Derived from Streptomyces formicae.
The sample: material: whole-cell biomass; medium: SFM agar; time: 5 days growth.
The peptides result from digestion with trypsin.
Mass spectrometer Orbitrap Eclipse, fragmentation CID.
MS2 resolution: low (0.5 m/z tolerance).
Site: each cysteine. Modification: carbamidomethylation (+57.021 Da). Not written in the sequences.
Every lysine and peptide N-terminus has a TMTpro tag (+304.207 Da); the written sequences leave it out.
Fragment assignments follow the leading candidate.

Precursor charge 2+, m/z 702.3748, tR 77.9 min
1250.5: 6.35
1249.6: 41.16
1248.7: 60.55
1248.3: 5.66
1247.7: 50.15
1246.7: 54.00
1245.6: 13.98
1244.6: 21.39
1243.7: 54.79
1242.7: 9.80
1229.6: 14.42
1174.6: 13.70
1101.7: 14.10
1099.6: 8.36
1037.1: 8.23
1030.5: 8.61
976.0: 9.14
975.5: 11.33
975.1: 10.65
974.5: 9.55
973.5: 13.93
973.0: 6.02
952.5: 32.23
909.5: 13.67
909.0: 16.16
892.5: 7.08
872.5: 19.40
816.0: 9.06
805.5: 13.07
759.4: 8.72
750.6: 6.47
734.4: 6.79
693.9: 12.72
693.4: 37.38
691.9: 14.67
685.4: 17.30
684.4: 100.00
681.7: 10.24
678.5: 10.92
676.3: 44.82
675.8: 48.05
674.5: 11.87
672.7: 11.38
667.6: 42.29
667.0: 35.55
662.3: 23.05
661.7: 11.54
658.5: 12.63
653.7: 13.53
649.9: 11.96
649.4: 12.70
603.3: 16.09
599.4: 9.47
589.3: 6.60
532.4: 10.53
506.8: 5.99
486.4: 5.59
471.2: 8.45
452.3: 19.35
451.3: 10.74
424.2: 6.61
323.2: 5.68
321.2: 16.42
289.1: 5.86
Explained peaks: 532.4 y5, 323.2 y6++ +I, 805.5 y7 +C, 952.5 y8 +F, 452.3 b1 +F, 599.4 b2 +F, 759.4 b3 +C, 872.5 b4 +I, 1030.5 b6 +SA, 1101.7 b7 +A, 1229.6 b8 +Q, 424.2 a1, 693.4 prec-H2O++
Best match: FFCISAAQR
Est. probability: 90%
Theoretical neutral mass: 1402.7352 Da
Bonds covered: 7 of 8
Neutral mass: 1402.735 Da
Residues the ladder does not order: S5-A6